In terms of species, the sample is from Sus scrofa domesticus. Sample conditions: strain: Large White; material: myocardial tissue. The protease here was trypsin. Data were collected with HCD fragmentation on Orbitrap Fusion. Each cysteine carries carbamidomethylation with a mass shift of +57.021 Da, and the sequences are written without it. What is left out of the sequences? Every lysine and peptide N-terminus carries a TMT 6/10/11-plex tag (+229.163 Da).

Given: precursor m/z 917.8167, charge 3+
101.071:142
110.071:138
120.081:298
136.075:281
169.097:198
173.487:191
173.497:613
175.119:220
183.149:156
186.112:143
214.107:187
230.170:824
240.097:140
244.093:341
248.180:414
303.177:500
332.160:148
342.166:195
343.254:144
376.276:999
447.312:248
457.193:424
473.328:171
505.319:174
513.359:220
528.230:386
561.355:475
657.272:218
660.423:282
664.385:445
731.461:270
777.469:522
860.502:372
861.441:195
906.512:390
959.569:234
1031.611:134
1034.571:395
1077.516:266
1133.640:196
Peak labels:
175.12,y1
303.18,y2
861.44,y8
1077.52,y10
343.25,b1
664.39,b4
777.47,b5
906.51,b6
1034.57,b7
1133.64,b8
101.07,imm(Q)
120.08,imm(F)
230.17,intact tag
First choice: LSSFLEQVQGSGLVTDGTLATDQR
Reliability: highly likely
PTMs: only the fixed ones
Molecular formula: C115[13C]4H196N31[15N]O42
Matched intensity: 37%
Bond coverage: 10 of 23
Observed mass: 2750.428 Da
Residues the ladder does not order: S2-F4, Q9-V14, T15-D16, G17-D22